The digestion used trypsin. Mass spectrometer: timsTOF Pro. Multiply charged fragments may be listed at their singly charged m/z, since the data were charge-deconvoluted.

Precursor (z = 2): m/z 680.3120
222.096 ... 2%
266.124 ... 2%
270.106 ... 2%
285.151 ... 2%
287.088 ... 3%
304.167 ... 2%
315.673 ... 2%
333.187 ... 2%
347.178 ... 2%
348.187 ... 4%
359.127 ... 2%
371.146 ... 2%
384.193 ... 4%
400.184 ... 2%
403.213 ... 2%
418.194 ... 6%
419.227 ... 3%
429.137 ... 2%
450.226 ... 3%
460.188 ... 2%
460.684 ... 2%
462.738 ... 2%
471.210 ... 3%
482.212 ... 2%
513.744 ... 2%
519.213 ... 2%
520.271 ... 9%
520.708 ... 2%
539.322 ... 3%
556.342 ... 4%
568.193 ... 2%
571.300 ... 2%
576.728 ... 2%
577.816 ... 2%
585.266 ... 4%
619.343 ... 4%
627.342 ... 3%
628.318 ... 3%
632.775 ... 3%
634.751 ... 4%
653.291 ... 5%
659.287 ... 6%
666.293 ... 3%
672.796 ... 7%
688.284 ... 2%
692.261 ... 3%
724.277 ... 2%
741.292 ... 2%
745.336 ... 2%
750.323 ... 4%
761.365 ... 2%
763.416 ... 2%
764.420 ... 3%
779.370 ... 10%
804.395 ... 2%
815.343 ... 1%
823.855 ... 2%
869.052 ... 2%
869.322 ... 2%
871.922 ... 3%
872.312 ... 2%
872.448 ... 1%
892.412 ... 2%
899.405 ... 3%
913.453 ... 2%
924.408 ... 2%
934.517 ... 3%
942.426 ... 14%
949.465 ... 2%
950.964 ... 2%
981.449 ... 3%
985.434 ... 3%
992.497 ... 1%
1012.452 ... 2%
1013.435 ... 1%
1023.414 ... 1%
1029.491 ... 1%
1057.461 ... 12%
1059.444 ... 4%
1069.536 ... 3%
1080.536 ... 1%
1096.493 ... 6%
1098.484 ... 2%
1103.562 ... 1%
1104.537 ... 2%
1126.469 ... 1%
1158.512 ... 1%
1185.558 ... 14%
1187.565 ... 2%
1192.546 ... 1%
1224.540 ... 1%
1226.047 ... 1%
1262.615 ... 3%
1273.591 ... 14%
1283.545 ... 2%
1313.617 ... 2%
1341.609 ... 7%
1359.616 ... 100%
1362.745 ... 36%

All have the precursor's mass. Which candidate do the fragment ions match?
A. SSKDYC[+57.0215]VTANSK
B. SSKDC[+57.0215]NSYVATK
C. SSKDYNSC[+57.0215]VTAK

SSKDYC[+57.0215]VTANSK, option A. Compare the matched b and y ions: 14 for A, 5 for B and 5 for C.

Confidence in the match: 0.99
Peaks accounted for: 1359.616 is prec; 942.426 is y8; 1185.558 is y10; 1057.461 is y9; 779.370 is y7; 520.271 is y5; 418.194 is b4; 619.343 is y6; 348.187 is y3; 471.210 is b8^2; 419.227 is y4; 1098.484 is a10; 371.146 is b6^2; 761.365 is y7-H2O; 400.184 is b4-H2O; 741.292 is b6; 285.151 is b3-H2O; 924.408 is y8-H2O; 1012.452 is b9; 1126.469 is b10